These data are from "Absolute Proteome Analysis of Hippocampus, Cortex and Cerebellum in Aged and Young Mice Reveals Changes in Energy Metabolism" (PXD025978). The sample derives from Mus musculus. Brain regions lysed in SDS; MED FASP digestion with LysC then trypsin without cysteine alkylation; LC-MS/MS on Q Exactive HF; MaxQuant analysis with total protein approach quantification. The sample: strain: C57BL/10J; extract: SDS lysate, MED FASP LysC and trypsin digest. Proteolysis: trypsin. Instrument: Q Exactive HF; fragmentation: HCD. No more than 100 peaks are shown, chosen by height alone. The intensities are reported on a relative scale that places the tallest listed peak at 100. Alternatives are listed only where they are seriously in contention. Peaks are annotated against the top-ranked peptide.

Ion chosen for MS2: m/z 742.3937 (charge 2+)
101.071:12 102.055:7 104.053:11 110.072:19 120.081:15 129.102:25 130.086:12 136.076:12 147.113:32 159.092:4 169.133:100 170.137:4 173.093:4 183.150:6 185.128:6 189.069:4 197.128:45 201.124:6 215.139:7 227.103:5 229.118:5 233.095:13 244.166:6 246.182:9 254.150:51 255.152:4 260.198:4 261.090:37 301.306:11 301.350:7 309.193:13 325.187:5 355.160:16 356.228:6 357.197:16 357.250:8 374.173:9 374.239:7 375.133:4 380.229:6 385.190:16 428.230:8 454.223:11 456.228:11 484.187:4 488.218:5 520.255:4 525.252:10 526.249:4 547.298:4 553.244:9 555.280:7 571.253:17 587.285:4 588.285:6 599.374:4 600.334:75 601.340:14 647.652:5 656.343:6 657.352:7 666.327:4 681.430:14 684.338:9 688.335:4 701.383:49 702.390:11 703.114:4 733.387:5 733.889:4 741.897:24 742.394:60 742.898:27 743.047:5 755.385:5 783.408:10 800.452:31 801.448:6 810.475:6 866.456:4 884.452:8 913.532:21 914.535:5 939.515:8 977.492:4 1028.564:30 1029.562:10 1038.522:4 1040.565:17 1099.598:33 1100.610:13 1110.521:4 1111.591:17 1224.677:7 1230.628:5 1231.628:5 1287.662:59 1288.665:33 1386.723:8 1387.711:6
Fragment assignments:
m/z 147.113: y1+ +K
m/z 246.182: y2+ +V
m/z 374.239: y3+ +Q
m/z 600.334: y5+ +PE
m/z 701.383: y6+ +T
m/z 800.452: y7+ +V
m/z 913.532: y8+ +L
m/z 1028.564: y9+ +D
m/z 1099.598: y10+ +A
m/z 1230.628: y11+ +M
m/z 1287.662: y12+ +G
m/z 1386.723: y13+ +V
m/z 197.128: b2+ +PV
m/z 254.150: b3+ +G
m/z 385.190: b4+ +M
m/z 456.228: b5+ +A
m/z 571.253: b6+ +D
m/z 684.338: b7+ +L
m/z 783.408: b8+ +V
m/z 884.452: b9+ +T
m/z 129.102: y1-H2O+
m/z 130.086: y1-NH3+
m/z 356.228: y3-H2O+
m/z 553.244: b6-H2O+
m/z 666.327: b7-H2O+
m/z 169.133: a2+
m/z 357.197: a4+
m/z 428.230: a5+
m/z 656.343: a7+
m/z 733.387: parent-H2O++
m/z 742.394: parent++
m/z 189.069: GM internal
m/z 201.124: VT internal
m/z 227.103: PE internal
m/z 229.118: DL internal
m/z 355.160: PEQ internal
m/z 375.133: GMAD internal
m/z 101.071: imm Q
m/z 102.055: imm E
m/z 104.053: imm M
m/z 170.137: a2+ 13C
m/z 255.152: b3+ 13C
m/z 601.340: y5+ 13C
m/z 702.390: y6+ 13C
m/z 733.889: parent-H2O++ 13C
m/z 742.898: parent++ 13C
m/z 801.448: y7+ 13C
m/z 914.535: y8+ 13C
m/z 1029.562: y9+ 13C
m/z 1100.610: y10+ 13C
m/z 1231.628: y11+ 13C
m/z 1288.665: y12+ 13C
Match: PVGMADLVTPEQVK (high, 99%)
PTMs: none | Elemental formula: C65H110N16O21S | Mass error: -1.6 ppm | Matched intensity: 71% | Cleavages seen: 12 of 13 | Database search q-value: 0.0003 | Source protein: Auxilin (Dnajc6, Q80TZ3) | Residues: 878-891 | Protein's organism: Mus musculus